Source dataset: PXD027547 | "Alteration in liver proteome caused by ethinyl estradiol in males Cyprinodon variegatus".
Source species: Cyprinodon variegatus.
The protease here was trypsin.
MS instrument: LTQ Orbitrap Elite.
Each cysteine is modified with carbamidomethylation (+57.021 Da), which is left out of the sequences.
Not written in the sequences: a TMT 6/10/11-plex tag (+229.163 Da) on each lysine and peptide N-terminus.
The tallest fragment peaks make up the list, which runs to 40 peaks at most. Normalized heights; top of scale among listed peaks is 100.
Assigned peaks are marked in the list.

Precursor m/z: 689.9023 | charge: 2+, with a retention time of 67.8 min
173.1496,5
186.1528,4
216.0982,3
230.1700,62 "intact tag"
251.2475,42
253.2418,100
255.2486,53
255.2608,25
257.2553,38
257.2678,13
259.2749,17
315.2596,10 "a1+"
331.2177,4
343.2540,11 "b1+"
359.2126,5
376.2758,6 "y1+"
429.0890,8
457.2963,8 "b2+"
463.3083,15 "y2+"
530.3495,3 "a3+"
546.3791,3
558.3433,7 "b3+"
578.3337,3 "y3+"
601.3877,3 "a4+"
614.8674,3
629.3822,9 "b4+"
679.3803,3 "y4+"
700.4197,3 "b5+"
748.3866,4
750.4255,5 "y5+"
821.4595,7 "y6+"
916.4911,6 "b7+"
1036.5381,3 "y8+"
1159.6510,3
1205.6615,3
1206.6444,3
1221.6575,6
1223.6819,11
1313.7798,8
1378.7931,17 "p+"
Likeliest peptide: INTAATDSK (0.99)
Formula: C53[13C]8H105N13[15N]2O20; Theoretical neutral mass: 1377.7869 Da; Precursor mass error: +2.3 ppm; Backbone bonds with an ion: 8 of 8; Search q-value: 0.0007; From protein: Complement C3-like (A0A3Q2EAS2); Organism: Cyprinodon variegatus; Peptide ends: one end was not made by the enzyme; Order not fixed by the main ion series: none